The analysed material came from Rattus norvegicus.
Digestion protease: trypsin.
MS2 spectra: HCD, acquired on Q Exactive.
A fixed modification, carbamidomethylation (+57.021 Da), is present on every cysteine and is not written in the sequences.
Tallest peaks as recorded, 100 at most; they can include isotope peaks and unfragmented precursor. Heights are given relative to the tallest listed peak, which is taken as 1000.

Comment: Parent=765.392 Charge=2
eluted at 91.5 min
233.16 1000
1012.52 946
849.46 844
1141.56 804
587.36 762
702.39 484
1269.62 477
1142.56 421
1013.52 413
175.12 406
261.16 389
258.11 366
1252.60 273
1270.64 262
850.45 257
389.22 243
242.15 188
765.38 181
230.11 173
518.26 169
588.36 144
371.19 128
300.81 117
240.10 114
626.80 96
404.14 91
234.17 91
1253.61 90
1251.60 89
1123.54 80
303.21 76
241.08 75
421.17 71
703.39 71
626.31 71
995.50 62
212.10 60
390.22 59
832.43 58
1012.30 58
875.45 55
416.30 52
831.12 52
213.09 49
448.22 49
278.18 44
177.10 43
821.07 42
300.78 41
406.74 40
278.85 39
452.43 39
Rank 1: FLQEYFDGNLKR (prob. 99%)
Calculated mass: 1528.7674 Da; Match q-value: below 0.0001; Taxon: Rattus norvegicus; Measured neutral mass: 1528.769 Da
Marked peaks:
y1	175.12
QE-CO internal	230.11
a2	233.16
a2 isotope	234.17
QE-H2O internal	240.10
LQ internal	242.15
QE internal	258.11
b2	261.16
y2	303.21
LQE internal	371.19
b3	389.22
b3 isotope	390.22
y3	416.30
QEY internal	421.17
b4	518.26
y5	587.36
y5 isotope	588.36
y10-H2O++	626.31
y10-NH3++	626.80
y6	702.39
y6 isotope	703.39
y7-NH3	832.43
y7	849.46
y7 isotope	850.45
y8-NH3	995.50
y8	1012.52
y8 isotope	1013.52
y9-H2O	1123.54
y9	1141.56
y9 isotope	1142.56
y10-H2O	1251.60
y10-NH3	1252.60
y10-NH3 isotope	1253.61
y10	1269.62
y10 isotope	1270.64